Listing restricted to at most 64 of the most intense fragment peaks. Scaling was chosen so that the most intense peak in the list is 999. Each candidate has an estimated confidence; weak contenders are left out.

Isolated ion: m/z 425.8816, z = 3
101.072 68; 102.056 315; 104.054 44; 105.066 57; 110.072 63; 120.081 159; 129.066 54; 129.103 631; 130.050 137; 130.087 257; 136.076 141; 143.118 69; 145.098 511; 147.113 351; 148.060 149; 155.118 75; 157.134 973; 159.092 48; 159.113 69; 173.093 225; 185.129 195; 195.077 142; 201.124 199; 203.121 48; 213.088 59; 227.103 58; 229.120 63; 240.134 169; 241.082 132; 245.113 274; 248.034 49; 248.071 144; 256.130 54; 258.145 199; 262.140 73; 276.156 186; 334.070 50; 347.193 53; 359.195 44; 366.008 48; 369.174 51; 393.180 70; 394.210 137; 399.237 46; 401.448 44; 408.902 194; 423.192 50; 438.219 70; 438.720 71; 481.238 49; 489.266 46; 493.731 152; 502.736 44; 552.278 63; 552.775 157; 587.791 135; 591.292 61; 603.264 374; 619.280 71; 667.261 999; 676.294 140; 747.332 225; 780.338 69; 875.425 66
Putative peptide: TAVEKAGPEMDK (prob. 99%)
Elemental formula: C53H90N14O20S | Error: +4.2 ppm | Intensity explained: 38% | Cleavages seen: 10 of 11 | Organism: Homo sapiens | Residues the ladder does not order: P8-E9
Labelled peaks: 102.06 is immonium E | 104.05 is immonium M | 129.10 is y1-H2O | 130.09 is y1-NH3 | 145.10 is a2 | 147.11 is y1 | 173.09 is b2 | 245.11 is y2-NH3 | 262.14 is y2 | 393.18 is y3 | 438.22 is y8++ | 438.72 is y8++ isotope | 493.73 is y9-H2O++ | 502.74 is y9++ | 552.28 is y10++ | 587.79 is y11++ | 619.28 is y5 | 676.29 is y6 | 747.33 is y7 | 875.43 is y8

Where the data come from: The sample is from Homo sapiens. The sample: material: colorectal tissue, microdissected cells (FFPE); clinical group: cancer. Digestion: trypsin. Fragmentation method: HCD.